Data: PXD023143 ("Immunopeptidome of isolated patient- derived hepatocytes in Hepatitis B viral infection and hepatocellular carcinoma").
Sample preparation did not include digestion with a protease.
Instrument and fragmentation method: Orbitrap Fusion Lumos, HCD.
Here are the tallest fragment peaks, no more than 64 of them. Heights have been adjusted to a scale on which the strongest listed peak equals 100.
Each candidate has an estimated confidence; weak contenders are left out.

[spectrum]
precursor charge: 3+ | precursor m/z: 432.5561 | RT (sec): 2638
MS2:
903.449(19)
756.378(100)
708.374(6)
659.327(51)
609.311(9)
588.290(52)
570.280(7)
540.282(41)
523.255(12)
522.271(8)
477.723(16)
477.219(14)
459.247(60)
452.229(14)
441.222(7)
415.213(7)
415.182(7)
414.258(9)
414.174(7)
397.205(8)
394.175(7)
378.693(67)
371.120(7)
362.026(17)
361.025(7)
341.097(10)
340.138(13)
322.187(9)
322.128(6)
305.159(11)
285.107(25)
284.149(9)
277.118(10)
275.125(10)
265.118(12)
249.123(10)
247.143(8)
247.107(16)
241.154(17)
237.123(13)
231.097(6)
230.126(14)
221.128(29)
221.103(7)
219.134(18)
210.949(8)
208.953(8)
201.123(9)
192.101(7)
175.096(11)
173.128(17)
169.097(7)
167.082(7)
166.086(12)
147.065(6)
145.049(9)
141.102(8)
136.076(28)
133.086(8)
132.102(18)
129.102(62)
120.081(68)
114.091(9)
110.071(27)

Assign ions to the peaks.
166.086: y1+ +F
322.187: y2+ +R
459.247: y3+ +H
230.126: y3++
588.290: y4+ +E
659.327: y5+ +A
756.378: y6+ +P
378.693: y6++
903.449: y7+ +F
452.229: y7++
540.282: b4+
708.374: b6+ +PA
305.159: y2-NH3+
570.280: y4-H2O+
522.271: b4-H2O+
523.255: b4-NH3+
141.102: internal-PA-CO
169.097: internal-PA
221.128: internal-TF-CO
237.123: internal-YT-CO
247.107: internal-YT-H2O
249.123: internal-TF
265.118: internal-YT
110.071: imm(H)
120.081: imm(F)
136.076: imm(Y)

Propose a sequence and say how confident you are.
KYTFPAEHRF (prob. 99%)